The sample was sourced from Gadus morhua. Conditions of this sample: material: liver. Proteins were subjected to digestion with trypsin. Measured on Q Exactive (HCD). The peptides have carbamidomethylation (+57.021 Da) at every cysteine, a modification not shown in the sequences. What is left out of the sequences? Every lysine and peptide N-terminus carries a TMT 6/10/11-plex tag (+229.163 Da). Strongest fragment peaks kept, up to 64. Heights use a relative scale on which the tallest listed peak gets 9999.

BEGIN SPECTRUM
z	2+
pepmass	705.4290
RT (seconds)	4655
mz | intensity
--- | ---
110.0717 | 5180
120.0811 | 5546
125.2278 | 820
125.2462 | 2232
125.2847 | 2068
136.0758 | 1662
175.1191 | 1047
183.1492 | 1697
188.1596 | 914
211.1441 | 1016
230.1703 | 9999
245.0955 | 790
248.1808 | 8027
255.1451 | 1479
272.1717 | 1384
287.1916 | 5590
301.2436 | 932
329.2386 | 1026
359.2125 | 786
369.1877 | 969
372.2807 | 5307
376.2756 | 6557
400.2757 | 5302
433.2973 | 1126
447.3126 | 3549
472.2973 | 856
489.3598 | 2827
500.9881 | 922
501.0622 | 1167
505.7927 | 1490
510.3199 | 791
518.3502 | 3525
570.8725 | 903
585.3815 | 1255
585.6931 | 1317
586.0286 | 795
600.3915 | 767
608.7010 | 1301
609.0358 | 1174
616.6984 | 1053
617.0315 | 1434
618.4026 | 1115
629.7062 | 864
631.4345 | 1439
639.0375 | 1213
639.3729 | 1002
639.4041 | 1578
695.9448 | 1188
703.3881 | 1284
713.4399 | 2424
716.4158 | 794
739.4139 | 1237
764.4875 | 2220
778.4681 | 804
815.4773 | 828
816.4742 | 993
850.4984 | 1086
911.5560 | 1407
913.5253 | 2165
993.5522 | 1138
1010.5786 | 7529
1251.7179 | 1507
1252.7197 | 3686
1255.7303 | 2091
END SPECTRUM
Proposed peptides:
1. GLPPLGFLNPR: 0.99
PTMs: only the fixed ones | Monoisotopic mass: 1408.8394 Da | Intensity explained: 40% | Cleavages seen: 9 of 10 | Source protein: Tripeptidyl-peptidase 1 (tpp1, A0A8C5BFP9) | Order not shown by the fragments: L8-N9
Annotation: immonium F 120.0811, y1 175.1191, intact tag 230.1703, y2-NH3 255.1451, y2 272.1717, b1 287.1916, y3-NH3 369.1877, a2 372.2807, b2 400.2757, y9(2+) 505.7927, y6 703.3881, b6 764.4875, y7 816.4742, b7 911.5560, y8 913.5253, y9-NH3 993.5522, y9 1010.5786